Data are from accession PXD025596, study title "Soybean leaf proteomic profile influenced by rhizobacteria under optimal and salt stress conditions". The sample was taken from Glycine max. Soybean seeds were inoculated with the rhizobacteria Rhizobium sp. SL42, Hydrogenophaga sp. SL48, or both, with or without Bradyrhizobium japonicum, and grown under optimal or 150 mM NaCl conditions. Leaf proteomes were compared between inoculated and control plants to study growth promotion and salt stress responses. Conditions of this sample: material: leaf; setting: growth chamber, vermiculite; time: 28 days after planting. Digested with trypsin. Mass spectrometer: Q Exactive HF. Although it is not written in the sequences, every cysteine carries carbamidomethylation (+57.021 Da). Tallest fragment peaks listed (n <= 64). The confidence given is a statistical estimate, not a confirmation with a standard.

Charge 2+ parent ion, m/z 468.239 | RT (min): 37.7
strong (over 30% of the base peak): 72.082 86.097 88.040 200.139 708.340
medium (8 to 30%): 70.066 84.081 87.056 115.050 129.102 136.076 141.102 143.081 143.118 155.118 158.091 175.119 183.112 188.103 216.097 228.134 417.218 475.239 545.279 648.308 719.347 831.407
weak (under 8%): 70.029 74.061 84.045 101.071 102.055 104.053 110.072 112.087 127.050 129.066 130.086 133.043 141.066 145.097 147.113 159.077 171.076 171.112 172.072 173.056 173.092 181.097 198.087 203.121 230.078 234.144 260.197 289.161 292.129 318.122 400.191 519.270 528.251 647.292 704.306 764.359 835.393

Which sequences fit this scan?
NIYQQGGR
Certainty: 99%
Competing matches: none

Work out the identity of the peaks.
84.045 → Q-NH3 immonium
86.097 → L/I immonium
87.056 → a1
101.071 → Q immonium
112.087 → R-NH3 immonium
136.076 → Y immonium
158.091 → y1-NH3
175.119 → y1
200.139 → a2
228.134 → b2
289.161 → y3
292.129 → YQ internal
400.191 → y4-NH3
417.218 → y4
528.251 → y5-NH3
545.279 → y5
708.340 → y6
Further peaks fit a co-eluting peptide: GGDGGDGGWR/2 at m/z 467.19, with b2 115.050, b3 230.078, y4 475.239, y6 647.292, y7 704.306